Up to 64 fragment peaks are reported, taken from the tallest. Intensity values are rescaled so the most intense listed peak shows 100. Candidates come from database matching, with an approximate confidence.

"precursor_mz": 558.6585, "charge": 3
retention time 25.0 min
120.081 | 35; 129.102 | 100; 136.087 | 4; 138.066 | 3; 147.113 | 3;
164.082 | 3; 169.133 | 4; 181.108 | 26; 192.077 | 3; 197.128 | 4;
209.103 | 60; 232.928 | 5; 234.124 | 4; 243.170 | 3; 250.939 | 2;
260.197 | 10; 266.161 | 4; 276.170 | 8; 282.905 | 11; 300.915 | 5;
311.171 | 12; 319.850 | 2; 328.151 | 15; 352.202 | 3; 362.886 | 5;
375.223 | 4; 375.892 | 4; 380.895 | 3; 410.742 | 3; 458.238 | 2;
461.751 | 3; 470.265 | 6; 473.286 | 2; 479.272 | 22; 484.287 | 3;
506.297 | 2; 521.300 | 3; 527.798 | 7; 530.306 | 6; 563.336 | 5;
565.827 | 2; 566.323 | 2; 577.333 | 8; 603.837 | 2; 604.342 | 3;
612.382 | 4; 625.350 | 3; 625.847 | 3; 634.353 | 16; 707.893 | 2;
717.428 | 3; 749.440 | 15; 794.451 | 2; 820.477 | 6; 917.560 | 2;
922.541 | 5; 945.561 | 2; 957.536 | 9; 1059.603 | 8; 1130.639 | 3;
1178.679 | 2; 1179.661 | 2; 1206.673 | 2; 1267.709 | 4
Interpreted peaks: b2+ at 209.10, Imm-F at 120.08, a2+ at 181.11, b8++ at 479.27, b11++ at 634.35, b3-H2O+ at 328.15, internal-PVN at 311.17, y2+ at 260.20, b8+ at 957.54, internal-FK at 276.17, b10++ at 577.33, b9++ at 527.80, b8-H2O++ at 470.27, internal-PV-CO at 169.13, internal-HK at 266.16, b11+ at 1267.71, internal-PV at 197.13, y6+ at 717.43, y2-NH3+ at 243.17, b11-H2O++ isotope at 625.85, b11-H2O++ at 625.35, internal-LRVD at 484.29, b12++ at 707.89, internal-PVNF at 458.24
Leading candidate: HAHKLRVDPVNFKL
Estimated probability: 90%
Other candidates: n/a
Elemental formula: C77H124N24O18 | Matched intensity: 52% | Bonds covered: 6 of 13 | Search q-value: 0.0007 | Neutral mass: 1672.954 Da | Order taken from the database: H1-A2, H3-D8, K13-L14

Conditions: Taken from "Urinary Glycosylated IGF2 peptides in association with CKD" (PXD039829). Species sampled: Homo sapiens. Conditions of this sample: material: urine; method: CE-MS/MS, Orbitrap Velos, positive mode, HCD. Protease: none.